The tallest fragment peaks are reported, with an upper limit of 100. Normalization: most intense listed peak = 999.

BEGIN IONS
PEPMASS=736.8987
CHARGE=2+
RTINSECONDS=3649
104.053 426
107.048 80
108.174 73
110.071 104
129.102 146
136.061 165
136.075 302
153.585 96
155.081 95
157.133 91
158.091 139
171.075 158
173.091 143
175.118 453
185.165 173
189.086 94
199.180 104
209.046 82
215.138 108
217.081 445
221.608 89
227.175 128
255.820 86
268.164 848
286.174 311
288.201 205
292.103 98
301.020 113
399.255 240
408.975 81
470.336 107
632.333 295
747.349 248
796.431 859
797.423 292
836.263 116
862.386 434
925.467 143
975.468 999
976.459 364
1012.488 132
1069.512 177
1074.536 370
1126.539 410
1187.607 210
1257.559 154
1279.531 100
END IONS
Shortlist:
1. ATILVIDDEQSIR, secure, 99%
Modifications: none
Chemical formula: C63H109N17O23
Calculated monoisotopic mass: 1471.7882 Da
Error: -3.6 ppm
Share of listed intensity explained: 44%
Backbone bonds with an ion: 8 of 12
Species: Nitrospira moscoviensis
Order taken from the database: A1-T2, E9-S11
Fragment annotation:
- b2-H2O, 155.08
- y1-NH3, 158.09
- b2, 173.09
- y1, 175.12
- internal IL-CO, 199.18
- internal TI, 215.14
- internal IL, 227.18
- b3-H2O, 268.16
- b3, 286.17
- y2, 288.20
- b4, 399.26
- y5, 632.33
- y7, 862.39
- y8, 975.47
- y9, 1074.54

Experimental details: Sample origin: Nitrospira moscoviensis. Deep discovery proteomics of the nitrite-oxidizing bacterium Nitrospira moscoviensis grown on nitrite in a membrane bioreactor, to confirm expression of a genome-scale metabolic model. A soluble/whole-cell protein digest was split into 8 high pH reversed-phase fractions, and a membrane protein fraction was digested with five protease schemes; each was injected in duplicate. Experimental condition: run type: fraction series; strain: M-1; genome: NZ_CP011801.1; material: cells; medium: NOB mineral salts medium with nitrite; setting: membrane bioreactor, steady state; extract: soluble protein fraction, high pH reversed-phase fractionated; fraction: high pH fraction 3. Protease for the digest: trypsin. Spectra from Q Exactive.